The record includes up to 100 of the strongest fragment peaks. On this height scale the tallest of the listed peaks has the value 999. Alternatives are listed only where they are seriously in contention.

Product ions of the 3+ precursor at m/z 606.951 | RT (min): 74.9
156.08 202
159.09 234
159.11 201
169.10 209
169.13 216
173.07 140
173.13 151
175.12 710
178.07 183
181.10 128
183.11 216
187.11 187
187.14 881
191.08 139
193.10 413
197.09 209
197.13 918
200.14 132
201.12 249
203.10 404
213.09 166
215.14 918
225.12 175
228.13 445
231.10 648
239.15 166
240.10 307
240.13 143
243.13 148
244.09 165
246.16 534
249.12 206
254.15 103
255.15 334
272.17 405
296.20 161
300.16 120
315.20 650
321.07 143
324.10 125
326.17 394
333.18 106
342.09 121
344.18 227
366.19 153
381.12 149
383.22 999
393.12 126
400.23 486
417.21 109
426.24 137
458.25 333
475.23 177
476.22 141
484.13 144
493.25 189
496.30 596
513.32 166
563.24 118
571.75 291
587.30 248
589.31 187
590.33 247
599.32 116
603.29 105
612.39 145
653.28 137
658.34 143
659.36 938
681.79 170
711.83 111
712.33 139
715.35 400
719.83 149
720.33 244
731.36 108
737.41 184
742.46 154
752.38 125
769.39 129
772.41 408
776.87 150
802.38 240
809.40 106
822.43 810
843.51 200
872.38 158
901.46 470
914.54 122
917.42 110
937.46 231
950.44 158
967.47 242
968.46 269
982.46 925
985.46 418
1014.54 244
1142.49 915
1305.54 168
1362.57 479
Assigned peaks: y1 at 175.12; y2 at 246.16; y3 at 383.22; y4 at 496.30; y5 at 659.36; y6 at 822.43; y7 at 982.46; y8 at 1142.49; y8++ at 571.75; y9 at 1305.54; y9++ at 653.28; y10 at 1362.57; y10++ at 681.79; b2 at 215.14; b3 at 344.18; y3-NH3 at 366.19; y8-NH3++ at 563.24; b2-H2O at 197.13; b3-H2O at 326.17; a2 at 187.14; ELG internal at 300.16; GYC(+57.02) internal at 381.12; YC(+57.02)C(+57.02) internal at 484.13
Potential peptides:
- ITELGYC(+57.02)C(+57.02)YYIHAR (99%)
Mods: carbamidomethylation on C7 and carbamidomethylation on C8
Share of listed intensity explained: 41%
Bond coverage: 12 of 13
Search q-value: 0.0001
Protein match: RNA helicase (A0A8R2LZM7)
Residues: 314-327
Organism: Bombyx mori
Precursor neutral mass: 1817.831 Da

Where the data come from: The biological source of the sample is Bombyx mori. Sample details: material: whole animal; time: egg, freshly laid (white); stage: egg. The sample was digested using trypsin. Instrument = Orbitrap Exploris 480; fragmentation = HCD.